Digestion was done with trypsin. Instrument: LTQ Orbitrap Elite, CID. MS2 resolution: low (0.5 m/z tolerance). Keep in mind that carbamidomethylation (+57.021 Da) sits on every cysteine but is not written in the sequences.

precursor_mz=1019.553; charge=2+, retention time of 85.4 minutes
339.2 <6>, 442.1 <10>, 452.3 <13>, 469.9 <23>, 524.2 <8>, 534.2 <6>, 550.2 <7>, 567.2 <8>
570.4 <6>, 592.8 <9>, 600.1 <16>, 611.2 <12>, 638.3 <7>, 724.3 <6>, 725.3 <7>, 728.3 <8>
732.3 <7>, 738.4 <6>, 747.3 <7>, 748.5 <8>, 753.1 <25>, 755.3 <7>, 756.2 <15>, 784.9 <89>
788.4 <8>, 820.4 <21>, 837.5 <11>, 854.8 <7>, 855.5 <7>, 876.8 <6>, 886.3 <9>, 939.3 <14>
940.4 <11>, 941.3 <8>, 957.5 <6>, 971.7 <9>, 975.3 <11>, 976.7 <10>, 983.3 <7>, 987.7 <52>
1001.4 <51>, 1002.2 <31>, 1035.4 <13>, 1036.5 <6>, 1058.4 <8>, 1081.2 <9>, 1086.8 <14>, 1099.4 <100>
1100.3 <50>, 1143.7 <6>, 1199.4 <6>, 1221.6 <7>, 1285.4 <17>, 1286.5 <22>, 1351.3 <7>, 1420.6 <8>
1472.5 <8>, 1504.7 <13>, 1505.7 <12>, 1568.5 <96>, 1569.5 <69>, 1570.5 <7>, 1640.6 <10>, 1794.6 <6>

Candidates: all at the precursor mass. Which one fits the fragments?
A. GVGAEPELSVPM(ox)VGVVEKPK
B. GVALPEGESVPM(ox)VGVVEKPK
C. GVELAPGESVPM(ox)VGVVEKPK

C fits best. Matching b and y ions: 12 for A, 13 for B and 18 for C.

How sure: very strong, 99%
Peak labels:
442.1	a5
469.9	b5
550.2	y10^2
567.2	b6
600.1	y5
725.3	a8
753.1	b8
756.2	y7
784.9	y15^2
820.4	y16^2
876.8	y17^2
939.3	b10
940.4	b10 isotope
1099.4	y10
1100.3	y10 isotope
1285.4	y12
1420.6	b15-18
1568.5	y15
1569.5	y15 isotope
1794.6	b18